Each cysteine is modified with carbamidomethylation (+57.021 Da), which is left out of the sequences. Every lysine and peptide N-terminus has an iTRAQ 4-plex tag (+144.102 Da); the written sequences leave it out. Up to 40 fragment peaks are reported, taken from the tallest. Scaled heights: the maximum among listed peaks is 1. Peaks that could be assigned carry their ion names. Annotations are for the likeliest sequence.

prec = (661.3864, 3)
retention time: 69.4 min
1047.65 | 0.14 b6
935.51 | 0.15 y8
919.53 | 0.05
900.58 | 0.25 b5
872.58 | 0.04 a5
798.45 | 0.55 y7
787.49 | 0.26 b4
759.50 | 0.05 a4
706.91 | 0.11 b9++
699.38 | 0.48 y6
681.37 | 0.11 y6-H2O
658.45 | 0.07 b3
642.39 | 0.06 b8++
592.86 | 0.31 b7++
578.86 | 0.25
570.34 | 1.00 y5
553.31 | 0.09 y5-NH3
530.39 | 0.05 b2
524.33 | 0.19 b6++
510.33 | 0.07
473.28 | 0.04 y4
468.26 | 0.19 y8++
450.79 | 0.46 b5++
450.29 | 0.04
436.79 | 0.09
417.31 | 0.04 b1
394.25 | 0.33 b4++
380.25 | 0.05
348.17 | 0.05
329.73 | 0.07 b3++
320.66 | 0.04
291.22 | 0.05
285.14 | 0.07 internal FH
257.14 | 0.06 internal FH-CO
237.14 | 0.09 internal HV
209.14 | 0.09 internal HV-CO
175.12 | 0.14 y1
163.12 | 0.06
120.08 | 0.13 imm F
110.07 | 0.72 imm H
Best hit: KIQELFHVEPGLQR
Confidence in the match: confident
Elemental formula: C85[13C]6H148N24[15N]2O23
Backbone bonds with an ion: 11 of 13
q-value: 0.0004
From protein: E3 ubiquitin-protein ligase UHRF1 (UHRF1, Q96T88)
Position in protein: 31-44
Order taken from the database: G11-Q13

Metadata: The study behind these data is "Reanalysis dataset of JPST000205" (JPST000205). Species of origin: Homo sapiens. Conditions of this sample: strain: HCT116; material: cells; health: colorectal cancer; itraq mix: metastatic clone (116, 117) vs non-metastatic parent clone (114, 115). The enzyme used for digestion was trypsin. Instrument: LTQ Orbitrap Velos.